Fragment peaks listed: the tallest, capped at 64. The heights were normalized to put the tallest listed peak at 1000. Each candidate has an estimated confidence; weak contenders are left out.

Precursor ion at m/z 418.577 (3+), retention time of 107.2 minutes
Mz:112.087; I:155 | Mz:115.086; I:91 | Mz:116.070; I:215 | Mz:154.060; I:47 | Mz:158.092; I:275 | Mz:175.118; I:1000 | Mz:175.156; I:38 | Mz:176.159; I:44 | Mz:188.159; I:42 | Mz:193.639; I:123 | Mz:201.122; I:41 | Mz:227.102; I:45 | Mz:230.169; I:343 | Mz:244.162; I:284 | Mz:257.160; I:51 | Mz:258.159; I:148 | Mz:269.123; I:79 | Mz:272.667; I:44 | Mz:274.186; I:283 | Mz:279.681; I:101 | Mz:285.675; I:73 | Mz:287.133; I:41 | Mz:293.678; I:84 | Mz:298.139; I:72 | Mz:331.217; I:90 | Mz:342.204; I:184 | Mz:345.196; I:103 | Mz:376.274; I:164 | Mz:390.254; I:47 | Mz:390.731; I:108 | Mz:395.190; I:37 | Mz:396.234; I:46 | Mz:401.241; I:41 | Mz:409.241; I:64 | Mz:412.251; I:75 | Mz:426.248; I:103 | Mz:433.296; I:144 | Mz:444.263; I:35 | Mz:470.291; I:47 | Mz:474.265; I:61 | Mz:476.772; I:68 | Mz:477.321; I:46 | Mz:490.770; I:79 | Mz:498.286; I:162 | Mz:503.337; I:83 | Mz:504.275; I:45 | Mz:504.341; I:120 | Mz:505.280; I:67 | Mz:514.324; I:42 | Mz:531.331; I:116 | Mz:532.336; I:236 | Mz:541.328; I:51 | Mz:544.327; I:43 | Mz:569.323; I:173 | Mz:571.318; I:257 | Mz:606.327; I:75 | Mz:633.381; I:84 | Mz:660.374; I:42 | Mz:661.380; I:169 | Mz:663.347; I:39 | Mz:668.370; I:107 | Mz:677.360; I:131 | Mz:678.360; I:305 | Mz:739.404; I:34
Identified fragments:
  175.118 y1 +R
  274.186 y2 +V
  474.265 y4 +AE
  571.318 y5 +P
  668.370 y6 +P
  739.404 y7 +A
  193.639 b1^2 +[TMT6plex]-R
  258.159 b2^2 +E
  293.678 b3^2 +A
  342.204 b4^2 +P
  390.731 b5^2 +P
  426.248 b6^2 +A
  490.770 b7^2 +E
  158.092 y1-17
  257.160 y2-17
  498.286 b2-17
  569.323 b3-17
  298.139 internal EAP
  395.190 internal EAPP
  112.087 R-17 immonium
  230.169 cleaved tag
What it could be:
1) [TMT6plex]-REAPPAEVR - very high, 99%
Modified residues: a TMT 6/10/11-plex tag on the N-terminus
Chemical formula: C51[13C]4H93N16[15N]O16
Theoretical neutral mass: 1252.7091 Da
Explained intensity: 50%
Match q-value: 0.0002
Protein match: Uncharacterized protein (CHLRE_12g555950v5, A0A2K3D5V4)
Position in protein: 997-1005
Taxon: Chlamydomonas reinhardtii

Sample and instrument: The sample is from Chlamydomonas reinhardtii. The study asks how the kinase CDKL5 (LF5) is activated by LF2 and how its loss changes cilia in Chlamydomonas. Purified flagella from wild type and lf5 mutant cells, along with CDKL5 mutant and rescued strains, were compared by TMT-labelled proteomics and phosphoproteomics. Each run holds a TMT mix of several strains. Conditions of this sample: method: TMT 6-plex, Q Exactive Plus. Protease for the digest: trypsin. The fragmentation method was HCD.